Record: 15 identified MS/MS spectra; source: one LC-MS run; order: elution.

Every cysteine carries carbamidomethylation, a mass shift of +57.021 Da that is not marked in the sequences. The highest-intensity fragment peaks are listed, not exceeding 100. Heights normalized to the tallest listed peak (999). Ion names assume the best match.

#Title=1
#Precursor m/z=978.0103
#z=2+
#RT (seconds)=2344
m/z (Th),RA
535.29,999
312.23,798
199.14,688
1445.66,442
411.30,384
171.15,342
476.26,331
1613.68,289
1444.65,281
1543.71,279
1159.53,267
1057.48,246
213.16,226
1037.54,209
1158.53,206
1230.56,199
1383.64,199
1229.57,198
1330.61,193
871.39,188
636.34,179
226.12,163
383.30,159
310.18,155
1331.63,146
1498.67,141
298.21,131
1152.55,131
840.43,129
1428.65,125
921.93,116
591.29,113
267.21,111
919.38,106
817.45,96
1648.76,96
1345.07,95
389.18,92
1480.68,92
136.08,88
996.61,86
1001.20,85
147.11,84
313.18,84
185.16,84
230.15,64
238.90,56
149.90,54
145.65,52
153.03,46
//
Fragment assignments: 147.11 = y1, 310.18 = y2, 535.29 = y4, 636.34 = y5, 840.43 = y7, 1057.48 = y9, 1158.53 = y10, 1229.57 = y11, 1330.61 = y12, 1444.65 = y13, 1543.71 = y14, 199.14 = b2, 312.23 = b3, 411.30 = b4, 171.15 = a2, 383.30 = a4, 185.16 = int. VL-CO, 213.16 = int. VL, 226.12 = int. PQ, 313.18 = int. VVN, 389.18 = int. PQY, 136.08 = Imm-Y, 1159.53 = y10 iso1, 1230.56 = y11 iso1, 1445.66 = y13 iso1
Rank 1: VVLVVNTATGCGFTPQYK isolated at M+1 (prob. 99%)

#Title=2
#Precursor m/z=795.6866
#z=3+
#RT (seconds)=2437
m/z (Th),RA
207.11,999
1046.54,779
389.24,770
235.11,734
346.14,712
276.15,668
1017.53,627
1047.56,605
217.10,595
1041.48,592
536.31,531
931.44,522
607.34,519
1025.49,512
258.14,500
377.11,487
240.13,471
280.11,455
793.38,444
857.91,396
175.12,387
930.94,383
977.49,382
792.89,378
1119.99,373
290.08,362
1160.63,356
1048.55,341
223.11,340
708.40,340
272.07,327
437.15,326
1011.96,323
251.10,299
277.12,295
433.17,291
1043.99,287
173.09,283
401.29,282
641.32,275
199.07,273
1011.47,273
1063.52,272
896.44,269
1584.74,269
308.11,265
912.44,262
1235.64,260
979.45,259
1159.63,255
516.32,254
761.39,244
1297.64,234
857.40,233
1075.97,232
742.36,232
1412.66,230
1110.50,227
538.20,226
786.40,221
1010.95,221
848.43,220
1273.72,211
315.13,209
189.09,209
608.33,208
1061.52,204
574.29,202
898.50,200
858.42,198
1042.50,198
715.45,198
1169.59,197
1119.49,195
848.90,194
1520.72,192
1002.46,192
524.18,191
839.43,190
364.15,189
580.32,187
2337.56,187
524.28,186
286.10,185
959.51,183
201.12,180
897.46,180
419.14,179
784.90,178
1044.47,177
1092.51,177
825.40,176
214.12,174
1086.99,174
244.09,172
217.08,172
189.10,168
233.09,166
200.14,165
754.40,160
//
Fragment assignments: 276.15 = y2, 389.24 = y3, 536.31 = y4, 607.34 = y5, 708.40 = y6, 912.44 = y8, 1041.48 = y9, 1169.59 = y10, 1297.64 = y11, 1412.66 = y12, 742.36 = y13²⁺, 1584.74 = y14, 792.89 = y14²⁺, 857.40 = y15²⁺, 930.94 = y16²⁺, 1010.95 = y17²⁺, 235.11 = b2, 364.15 = b3, 524.18 = b4, 1119.49 = b19²⁺, 258.14 = y2-H2O, 977.49 = y9-CH4SO, 825.40 = y15-CH4SO²⁺, 848.90 = y15-NH3²⁺, 1002.46 = y17-NH3²⁺, 1110.50 = y19-NH3²⁺, 217.10 = b2-H2O, 346.14 = b3-H2O, 207.11 = a2, 315.13 = int. ADQ, 377.11 = int. SEC, 419.14 = int. ECF-H2O, 437.15 = int. ECF, 538.20 = int. CFET, 793.38 = y14²⁺ iso1, 857.91 = y15²⁺ iso1, 931.44 = y16²⁺ iso1, 1119.99 = b19²⁺ iso1
Rank 1: FSECFETADQKEGM[Oxidation]TAFLEK isolated at M+1 (prob. 99%)

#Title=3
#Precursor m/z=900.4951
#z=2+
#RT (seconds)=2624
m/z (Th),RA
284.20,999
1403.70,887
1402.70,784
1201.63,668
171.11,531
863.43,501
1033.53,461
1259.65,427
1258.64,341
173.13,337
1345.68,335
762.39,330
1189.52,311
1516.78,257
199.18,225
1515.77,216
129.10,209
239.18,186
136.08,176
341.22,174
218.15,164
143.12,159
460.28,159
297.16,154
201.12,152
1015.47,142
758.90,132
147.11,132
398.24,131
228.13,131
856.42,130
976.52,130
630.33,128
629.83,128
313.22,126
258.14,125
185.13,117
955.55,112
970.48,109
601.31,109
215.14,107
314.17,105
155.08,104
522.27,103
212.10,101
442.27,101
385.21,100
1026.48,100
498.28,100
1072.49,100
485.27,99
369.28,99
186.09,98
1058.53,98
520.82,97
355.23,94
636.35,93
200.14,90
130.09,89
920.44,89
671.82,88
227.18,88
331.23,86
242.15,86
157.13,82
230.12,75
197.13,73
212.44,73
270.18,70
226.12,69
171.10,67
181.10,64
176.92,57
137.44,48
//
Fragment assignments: 147.11 = y1, 218.15 = y2, 331.23 = y3, 460.28 = y4, 762.39 = y7, 863.43 = y8, 976.52 = y9, 1033.53 = y10, 1201.63 = y12, 601.31 = y12²⁺, 1258.64 = y13, 629.83 = y13²⁺, 1345.68 = y14, 1402.70 = y15, 1515.77 = y16, 171.11 = b2, 284.20 = b3, 129.10 = y1-H2O, 130.09 = y1-NH3, 200.14 = y2-H2O, 201.12 = y2-NH3, 313.22 = y3-H2O, 442.27 = y4-H2O, 143.12 = a2, 155.08 = int. GP, 157.13 = int. AI-CO, 185.13 = int. AI, 197.13 = int. LT-H2O, 199.18 = int. II-CO, 215.14 = int. LT, 226.12 = int. GPA, 227.18 = int. II, 242.15 = int. AGL, 258.14 = int. IGS, 314.17 = int. AEL, 355.23 = int. AIIG, 385.21 = int. AAEL, 630.33 = y13²⁺ iso1, 1259.65 = y13 iso1, 1403.70 = y15 iso1, 1516.78 = y16 iso1
Rank 1: VAIIGSGPAGLTCAAELAK isolated at M+1 (prob. 99%)

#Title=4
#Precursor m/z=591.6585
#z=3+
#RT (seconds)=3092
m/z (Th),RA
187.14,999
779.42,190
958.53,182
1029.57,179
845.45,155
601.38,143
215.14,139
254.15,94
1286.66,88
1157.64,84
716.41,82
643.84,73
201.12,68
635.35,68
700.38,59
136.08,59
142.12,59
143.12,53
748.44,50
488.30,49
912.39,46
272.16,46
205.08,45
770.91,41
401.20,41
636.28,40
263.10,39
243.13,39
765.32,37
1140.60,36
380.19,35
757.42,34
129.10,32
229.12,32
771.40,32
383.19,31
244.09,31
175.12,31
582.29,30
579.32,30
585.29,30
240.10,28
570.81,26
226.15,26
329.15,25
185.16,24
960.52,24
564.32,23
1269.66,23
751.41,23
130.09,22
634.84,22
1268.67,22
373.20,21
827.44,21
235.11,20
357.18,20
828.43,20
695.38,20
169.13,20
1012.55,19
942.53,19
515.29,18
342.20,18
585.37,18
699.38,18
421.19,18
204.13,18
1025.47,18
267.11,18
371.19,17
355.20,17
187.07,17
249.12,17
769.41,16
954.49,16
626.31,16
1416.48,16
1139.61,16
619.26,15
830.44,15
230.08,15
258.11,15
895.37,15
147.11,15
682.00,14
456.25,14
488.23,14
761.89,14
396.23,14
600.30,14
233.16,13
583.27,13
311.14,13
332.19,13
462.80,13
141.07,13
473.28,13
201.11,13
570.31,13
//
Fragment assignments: 147.11 = y1, 204.13 = y2, 332.19 = y3, 488.30 = y4, 601.38 = y5, 716.41 = y6, 845.45 = y7, 958.53 = y8, 1029.57 = y9, 515.29 = y9²⁺, 1157.64 = y10, 579.32 = y10²⁺, 1286.66 = y11, 643.84 = y11²⁺, 700.38 = y12²⁺, 779.42 = y14²⁺, 215.14 = b2, 272.16 = b3, 373.20 = b4, 129.10 = y1-H2O, 130.09 = y1-NH3, 699.38 = y6-NH3, 827.44 = y7-H2O, 828.43 = y7-NH3, 1012.55 = y9-NH3, 1139.61 = y10-H2O, 1140.60 = y10-NH3, 570.31 = y10-H2O²⁺, 570.81 = y10-NH3²⁺, 1268.67 = y11-H2O, 1269.66 = y11-NH3, 634.84 = y11-H2O²⁺, 770.91 = y14-NH3²⁺, 254.15 = b3-H2O, 355.20 = b4-H2O, 187.14 = a2, 201.12 = int. DL-CO, 229.12 = int. DL, 240.10 = int. EQ-H2O, 243.13 = int. IE, 258.11 = int. EQ, 311.14 = int. EQA-H2O, 329.15 = int. EQA, 371.19 = int. IEQ, 401.20 = int. GTIE
Rank 1: TIGTIEQALEDLRQGK isolated at M+1 (prob. 99%)

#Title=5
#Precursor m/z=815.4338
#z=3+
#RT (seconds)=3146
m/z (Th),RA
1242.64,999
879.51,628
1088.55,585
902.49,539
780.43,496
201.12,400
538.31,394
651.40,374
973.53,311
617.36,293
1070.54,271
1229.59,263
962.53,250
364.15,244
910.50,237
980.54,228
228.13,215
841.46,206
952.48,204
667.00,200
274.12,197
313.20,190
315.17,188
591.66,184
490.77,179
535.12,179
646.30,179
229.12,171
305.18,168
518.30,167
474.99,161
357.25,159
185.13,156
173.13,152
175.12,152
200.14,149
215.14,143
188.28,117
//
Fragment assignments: 305.18 = y3, 518.30 = y5, 617.36 = y6, 902.49 = y9, 973.53 = y10, 1088.55 = y11, 313.20 = b3, 538.31 = b5, 651.40 = b6, 780.43 = b7, 879.51 = b8, 980.54 = b9, 490.77 = b9²⁺, 1242.64 = b11, 200.14 = y2-H2O, 201.12 = y2-NH3, 1070.54 = y11-H2O, 962.53 = b9-H2O, 229.12 = int. EV, 364.15 = int. TFD
Rank 1: RGVPQIEVTFDIDAN[Deamidated]GIVNVSAK isolated at M+1 (prob. 90%)

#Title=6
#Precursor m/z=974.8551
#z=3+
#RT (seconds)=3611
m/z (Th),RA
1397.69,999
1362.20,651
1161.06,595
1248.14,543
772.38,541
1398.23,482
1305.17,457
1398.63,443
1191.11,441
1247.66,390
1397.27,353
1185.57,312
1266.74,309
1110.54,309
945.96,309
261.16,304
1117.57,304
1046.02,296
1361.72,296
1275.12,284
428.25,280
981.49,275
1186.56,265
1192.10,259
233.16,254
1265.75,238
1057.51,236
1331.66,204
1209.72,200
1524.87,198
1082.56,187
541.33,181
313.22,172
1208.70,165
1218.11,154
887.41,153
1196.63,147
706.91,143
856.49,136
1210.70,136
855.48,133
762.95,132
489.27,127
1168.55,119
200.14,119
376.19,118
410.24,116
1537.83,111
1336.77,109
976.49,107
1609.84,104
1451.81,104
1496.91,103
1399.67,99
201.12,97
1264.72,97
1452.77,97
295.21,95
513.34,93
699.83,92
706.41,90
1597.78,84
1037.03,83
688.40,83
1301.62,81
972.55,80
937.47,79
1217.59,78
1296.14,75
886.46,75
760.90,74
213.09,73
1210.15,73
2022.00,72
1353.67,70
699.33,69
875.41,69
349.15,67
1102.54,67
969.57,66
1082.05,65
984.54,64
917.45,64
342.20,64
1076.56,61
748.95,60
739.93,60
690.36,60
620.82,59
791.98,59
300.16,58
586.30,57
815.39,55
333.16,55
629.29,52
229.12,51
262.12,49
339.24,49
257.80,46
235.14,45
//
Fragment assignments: 586.30 = y4, 772.38 = y5, 887.41 = y6, 1057.51 = y8, 1185.57 = y9, 699.33 = y11²⁺, 1597.78 = y13, 1082.05 = y18²⁺, 1117.57 = y19²⁺, 1191.11 = y20²⁺, 1247.66 = y21²⁺, 1305.17 = y22²⁺, 1361.72 = y23²⁺, 200.14 = b2, 313.22 = b3, 428.25 = b4, 541.33 = b5, 688.40 = b6, 972.55 = b9, 706.41 = b13²⁺, 1524.87 = b14, 762.95 = b14²⁺, 1168.55 = y9-NH3, 1296.14 = y22-H2O²⁺, 295.21 = b3-H2O, 410.24 = b4-H2O, 855.48 = b8-H2O, 1208.70 = b11-NH3, 1210.15 = b22-H2O²⁺, 513.34 = a5, 300.16 = int. ALD, 333.16 = int. FAN, 376.19 = int. DLF, 489.27 = int. LDLF, 706.91 = b13²⁺ iso1, 856.49 = b8-H2O iso1, 1082.56 = y18²⁺ iso1
Rank 1: KALDLFANVRPVSIPDQGIDWTFYR isolated at M+1 (prob. 95%)

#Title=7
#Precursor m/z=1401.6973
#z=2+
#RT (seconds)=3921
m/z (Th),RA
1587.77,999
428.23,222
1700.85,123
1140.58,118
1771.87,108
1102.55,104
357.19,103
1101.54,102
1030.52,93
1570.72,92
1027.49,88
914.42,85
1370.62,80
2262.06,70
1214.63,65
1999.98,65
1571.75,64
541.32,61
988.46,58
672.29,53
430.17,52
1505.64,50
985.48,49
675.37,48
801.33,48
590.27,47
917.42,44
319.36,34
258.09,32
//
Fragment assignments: 1587.77 = y14, 1700.85 = y15, 1999.98 = y18, 357.19 = b3, 428.23 = b4, 541.32 = b5, 917.42 = b8, 1030.52 = b9, 1101.54 = b10, 1214.63 = b11, 1771.87 = b16, 1140.58 = y10-H2O, 1570.72 = y14-NH3, 258.09 = int. PC, 430.17 = int. PCAT, 1102.55 = b10 iso1
Rank 1: GIWAITCDLALPCATQNELLIDDAK isolated at M+1 (prob. 90%)

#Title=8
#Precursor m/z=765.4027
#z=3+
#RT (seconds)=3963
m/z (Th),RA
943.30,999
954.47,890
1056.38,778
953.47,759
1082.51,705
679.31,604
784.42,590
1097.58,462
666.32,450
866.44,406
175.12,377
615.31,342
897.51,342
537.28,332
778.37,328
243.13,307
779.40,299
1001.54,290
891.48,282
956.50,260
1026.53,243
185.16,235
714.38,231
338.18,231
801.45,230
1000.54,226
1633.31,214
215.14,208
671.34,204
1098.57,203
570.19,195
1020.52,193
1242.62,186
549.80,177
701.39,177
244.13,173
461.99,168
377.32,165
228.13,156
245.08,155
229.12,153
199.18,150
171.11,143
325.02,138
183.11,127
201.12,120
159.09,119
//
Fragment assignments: 175.12 = y1, 338.18 = y2, 537.28 = y4, 666.32 = y5, 779.40 = y6, 866.44 = y7, 953.47 = y8, 1082.51 = y9, 171.11 = b2, 671.34 = b6, 784.42 = b7, 897.51 = b8, 1026.53 = b9, 1097.58 = b10, 954.47 = y8 iso1
Rank 1: GINKEELIEAIESSIEQAYR isolated at M+2 (prob. 99%)

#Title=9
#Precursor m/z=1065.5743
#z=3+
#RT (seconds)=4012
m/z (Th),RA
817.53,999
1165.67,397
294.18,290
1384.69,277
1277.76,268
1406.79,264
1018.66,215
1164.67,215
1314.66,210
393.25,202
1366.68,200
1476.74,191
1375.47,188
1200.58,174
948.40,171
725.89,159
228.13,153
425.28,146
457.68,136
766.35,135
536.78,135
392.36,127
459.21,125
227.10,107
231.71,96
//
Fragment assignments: 294.18 = y2, 393.25 = y3, 817.53 = y7, 1164.67 = y10, 1277.76 = y11, 1200.58 = b11, 1384.69 = b13, 1366.68 = b13-H2O, 228.13 = int. IN, 425.28 = int. IPTL, 1165.67 = y10 iso1
Rank 1: VGKINVDEESELAQQFQIM[Oxidation]SIPTLLVFK isolated at M+2 (prob. 85%)

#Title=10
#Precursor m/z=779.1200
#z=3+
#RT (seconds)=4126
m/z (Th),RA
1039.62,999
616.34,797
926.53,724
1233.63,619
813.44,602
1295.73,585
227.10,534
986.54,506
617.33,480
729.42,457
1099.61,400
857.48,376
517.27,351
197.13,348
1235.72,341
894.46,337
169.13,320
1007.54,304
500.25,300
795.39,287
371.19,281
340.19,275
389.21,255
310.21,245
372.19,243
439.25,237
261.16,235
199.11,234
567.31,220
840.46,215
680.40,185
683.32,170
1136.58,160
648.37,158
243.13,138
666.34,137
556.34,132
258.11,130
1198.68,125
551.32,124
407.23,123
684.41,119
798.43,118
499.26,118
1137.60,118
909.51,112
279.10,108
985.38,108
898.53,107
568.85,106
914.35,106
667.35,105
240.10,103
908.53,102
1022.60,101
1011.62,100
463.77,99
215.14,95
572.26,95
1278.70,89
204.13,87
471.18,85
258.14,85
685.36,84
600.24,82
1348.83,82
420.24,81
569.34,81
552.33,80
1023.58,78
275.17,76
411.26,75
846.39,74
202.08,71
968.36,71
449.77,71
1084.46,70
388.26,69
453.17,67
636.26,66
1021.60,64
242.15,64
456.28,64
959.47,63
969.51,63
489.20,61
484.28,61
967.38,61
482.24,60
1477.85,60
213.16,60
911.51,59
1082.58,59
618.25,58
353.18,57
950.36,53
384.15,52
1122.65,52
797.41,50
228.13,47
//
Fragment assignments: 204.13 = y2, 261.16 = y3, 389.21 = y4, 517.27 = y5, 616.34 = y6, 729.42 = y7, 857.48 = y8, 1099.61 = y10, 1198.68 = y11, 1295.73 = y12, 648.37 = y12²⁺, 556.34 = b5, 813.44 = b7, 407.23 = b7²⁺, 926.53 = b8, 463.77 = b8²⁺, 1039.62 = b9, 1348.83 = b12, 1477.85 = b13, 372.19 = y4-NH3, 500.25 = y5-NH3, 840.46 = y8-NH3, 969.51 = y9-NH3, 1082.58 = y10-NH3, 1278.70 = y12-NH3, 909.51 = b8-NH3, 1021.60 = b9-H2O, 1022.60 = b9-NH3, 898.53 = a8, 1011.62 = a9, 169.13 = int. PV-CO, 197.13 = int. PV, 202.08 = int. SN, 213.16 = int. VL, 215.14 = int. EI-CO, 228.13 = int. NI, 240.10 = int. QE-H2O, 242.15 = int. IQ, 243.13 = int. EI, 258.11 = int. QE, 310.21 = int. LPV, 353.18 = int. IQE-H2O, 371.19 = int. IQE, 439.25 = int. PVLE, 484.28 = int. IQEI, 567.31 = int. PVLEQ, 680.40 = int. PVLEQI
Rank 1: KISNIQEILPVLEQIVQQGGK isolated at M+1 (prob. 99%)

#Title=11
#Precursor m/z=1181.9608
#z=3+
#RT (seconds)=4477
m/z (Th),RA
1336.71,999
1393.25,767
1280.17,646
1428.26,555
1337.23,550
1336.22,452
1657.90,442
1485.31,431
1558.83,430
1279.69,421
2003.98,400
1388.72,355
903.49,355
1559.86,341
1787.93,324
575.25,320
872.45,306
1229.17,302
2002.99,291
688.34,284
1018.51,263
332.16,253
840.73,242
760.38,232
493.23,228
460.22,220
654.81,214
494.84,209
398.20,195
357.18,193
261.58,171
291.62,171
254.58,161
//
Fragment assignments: 903.49 = y8, 1018.51 = y9, 1388.72 = y12, 1558.83 = y14, 1657.90 = y15, 2002.99 = y18, 1279.69 = y24²⁺, 1336.22 = y25²⁺, 1428.26 = y27²⁺, 332.16 = b3, 460.22 = b4, 575.25 = b5, 688.34 = b6, 872.45 = b8, 2003.98 = y18 iso1
Rank 1: AM[Oxidation]LQDIAILTGGQVISEEVGLELKDTTVEQLGR isolated at M+1 (prob. 85%); AM[Oxidation]LQDIAILTGGQ[Deamidated]VISEEVGLELKDTTVEQLGR (prob. 5%)

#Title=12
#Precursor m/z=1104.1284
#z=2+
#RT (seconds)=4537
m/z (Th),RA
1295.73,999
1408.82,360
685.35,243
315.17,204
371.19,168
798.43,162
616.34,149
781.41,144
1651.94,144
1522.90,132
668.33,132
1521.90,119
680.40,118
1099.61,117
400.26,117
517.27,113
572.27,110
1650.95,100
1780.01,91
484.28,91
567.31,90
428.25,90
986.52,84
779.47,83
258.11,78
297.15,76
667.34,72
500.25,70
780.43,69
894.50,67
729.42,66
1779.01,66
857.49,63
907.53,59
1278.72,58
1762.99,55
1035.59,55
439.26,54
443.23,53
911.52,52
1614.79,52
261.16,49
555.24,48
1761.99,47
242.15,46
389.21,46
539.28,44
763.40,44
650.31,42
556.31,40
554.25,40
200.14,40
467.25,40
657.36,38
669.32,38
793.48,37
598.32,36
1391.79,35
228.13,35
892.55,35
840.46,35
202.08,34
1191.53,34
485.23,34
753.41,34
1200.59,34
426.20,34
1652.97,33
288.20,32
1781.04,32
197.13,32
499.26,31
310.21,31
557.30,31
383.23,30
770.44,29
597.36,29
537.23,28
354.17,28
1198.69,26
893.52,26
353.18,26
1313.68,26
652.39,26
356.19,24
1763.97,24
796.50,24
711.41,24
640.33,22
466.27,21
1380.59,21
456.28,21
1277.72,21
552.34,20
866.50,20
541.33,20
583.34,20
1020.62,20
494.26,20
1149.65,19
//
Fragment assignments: 261.16 = y3, 389.21 = y4, 517.27 = y5, 616.34 = y6, 729.42 = y7, 857.49 = y8, 986.52 = y9, 1099.61 = y10, 1198.69 = y11, 1295.73 = y12, 1408.82 = y13, 1521.90 = y14, 1650.95 = y15, 1779.01 = y16, 315.17 = b3, 428.25 = b4, 556.31 = b5, 685.35 = b6, 798.43 = b7, 911.52 = b8, 500.25 = y5-NH3, 840.46 = y8-NH3, 1277.72 = y12-H2O, 1278.72 = y12-NH3, 1391.79 = y13-NH3, 1761.99 = y16-NH3, 297.15 = b3-H2O, 539.28 = b5-NH3, 667.34 = b6-H2O, 668.33 = b6-NH3, 780.43 = b7-H2O, 781.41 = b7-NH3, 894.50 = b8-NH3, 400.26 = a4, 657.36 = a6, 770.44 = a7, 197.13 = int. PV, 200.14 = int. NI-CO, 202.08 = int. SN, 228.13 = int. NI, 242.15 = int. IQ, 258.11 = int. QE, 310.21 = int. LPV, 353.18 = int. IQE-H2O, 356.19 = int. NIQ, 371.19 = int. IQE, 439.26 = int. PVLE, 443.23 = int. SNIQ, 484.28 = int. IQEI, 567.31 = int. PVLEQ, 680.40 = int. PVLEQI, 1522.90 = y14 iso1, 1651.94 = y15 iso1, 1762.99 = y16-NH3 iso1, 1780.01 = y16 iso1
Rank 1: ISNIQEILPVLEQIVQQGGK isolated at M+1 (prob. 99%)

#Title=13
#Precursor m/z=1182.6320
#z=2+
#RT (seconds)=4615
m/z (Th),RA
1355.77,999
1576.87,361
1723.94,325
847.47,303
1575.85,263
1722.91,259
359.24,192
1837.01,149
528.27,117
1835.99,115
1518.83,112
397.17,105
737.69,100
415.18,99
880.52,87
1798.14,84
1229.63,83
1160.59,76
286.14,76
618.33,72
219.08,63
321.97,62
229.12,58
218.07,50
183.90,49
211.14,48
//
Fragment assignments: 359.24 = y3, 847.47 = y7, 1355.77 = y13, 1518.83 = y14, 1575.85 = y15, 1722.91 = y16, 1835.99 = y17, 286.14 = b3, 415.18 = b4, 528.27 = b5, 397.17 = b4-H2O, 211.14 = int. LP, 229.12 = int. VE, 1837.01 = y17 iso1
Rank 1: EGVEIIFGYPGGALLPIYDALR isolated at M+1 (prob. 90%)

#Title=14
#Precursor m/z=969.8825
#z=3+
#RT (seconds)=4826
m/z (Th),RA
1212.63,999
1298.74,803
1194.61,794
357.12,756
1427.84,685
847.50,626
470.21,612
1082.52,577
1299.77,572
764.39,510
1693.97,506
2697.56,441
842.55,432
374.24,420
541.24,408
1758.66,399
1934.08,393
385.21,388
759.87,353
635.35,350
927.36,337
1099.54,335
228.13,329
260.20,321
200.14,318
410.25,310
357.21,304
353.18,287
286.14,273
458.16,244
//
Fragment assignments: 260.20 = y2, 374.24 = y3, 842.55 = y7, 1298.74 = y11, 847.50 = y15²⁺, 286.14 = b3, 385.21 = b4, 635.35 = b6, 764.39 = b7, 1099.54 = b10, 1212.63 = b11, 357.21 = y3-NH3, 1194.61 = b11-H2O, 200.14 = int. LN-CO, 228.13 = int. LN
Rank 1: IDGVLHEFSTIPGIKEDVIEILLNLK isolated at M+2 (prob. 90%)

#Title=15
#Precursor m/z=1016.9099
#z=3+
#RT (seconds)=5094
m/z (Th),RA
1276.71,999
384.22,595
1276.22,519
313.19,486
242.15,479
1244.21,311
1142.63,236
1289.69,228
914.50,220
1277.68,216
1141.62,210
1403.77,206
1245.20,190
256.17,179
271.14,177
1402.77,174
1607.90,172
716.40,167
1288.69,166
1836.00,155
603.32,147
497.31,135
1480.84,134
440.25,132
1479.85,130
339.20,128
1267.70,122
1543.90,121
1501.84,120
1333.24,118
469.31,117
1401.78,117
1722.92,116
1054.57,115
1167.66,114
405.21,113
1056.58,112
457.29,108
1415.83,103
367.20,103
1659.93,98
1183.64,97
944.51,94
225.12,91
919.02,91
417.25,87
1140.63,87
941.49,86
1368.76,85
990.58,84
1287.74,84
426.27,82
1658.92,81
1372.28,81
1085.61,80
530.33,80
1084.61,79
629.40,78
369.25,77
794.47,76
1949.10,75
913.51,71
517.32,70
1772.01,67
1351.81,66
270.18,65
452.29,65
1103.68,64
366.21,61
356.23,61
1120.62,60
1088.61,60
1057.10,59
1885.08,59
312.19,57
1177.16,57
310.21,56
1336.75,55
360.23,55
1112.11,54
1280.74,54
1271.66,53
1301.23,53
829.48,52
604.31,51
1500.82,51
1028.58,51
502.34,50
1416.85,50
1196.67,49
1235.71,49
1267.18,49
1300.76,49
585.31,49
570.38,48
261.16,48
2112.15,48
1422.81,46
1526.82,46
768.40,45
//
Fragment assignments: 457.29 = y4, 570.38 = y5, 794.47 = y7, 941.49 = y8, 1054.57 = y9, 1167.66 = y10, 1280.74 = y11, 1351.81 = y12, 1422.81 = y13, 1479.85 = y14, 1607.90 = y15, 1722.92 = y16, 1836.00 = y17, 1949.10 = y18, 2112.15 = y19, 1056.58 = y19²⁺, 1120.62 = y20²⁺, 1177.16 = y21²⁺, 1276.22 = y23²⁺, 1403.77 = y26²⁺, 242.15 = b2, 313.19 = b3, 384.22 = b4, 497.31 = b5, 1402.77 = b26²⁺, 990.58 = y9-CH4SO, 1543.90 = y15-CH4SO, 1658.92 = y16-CH4SO, 1772.01 = y17-CH4SO, 1088.61 = y20-CH4SO²⁺, 1112.11 = y20-NH3²⁺, 1244.21 = y23-CH4SO²⁺, 1267.18 = y23-H2O²⁺, 1267.70 = y23-NH3²⁺, 225.12 = b2-NH3, 366.21 = b4-H2O, 367.20 = b4-NH3, 356.23 = a4, 469.31 = a5, 256.17 = int. AAL, 271.14 = int. QAA, 312.19 = int. LPT, 369.25 = int. AALI, 405.21 = int. IQY, 440.25 = int. PTIQ, 716.40 = int. PTIQYI, 1659.93 = y16-CH4SO iso1
Rank 1: IQAALPTIQYILDQGAALILM[Oxidation]SHLGRPK isolated at M+1 (prob. 98%)

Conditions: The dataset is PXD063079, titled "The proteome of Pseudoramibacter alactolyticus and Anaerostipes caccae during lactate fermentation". The study covers Anaerostipes caccae and Pseudoramibacter alactolyticus. Experimental condition: material: cells; time: mid-exponential phase. The digest was prepared with trypsin. Spectra from Q Exactive, fragmentation method HCD.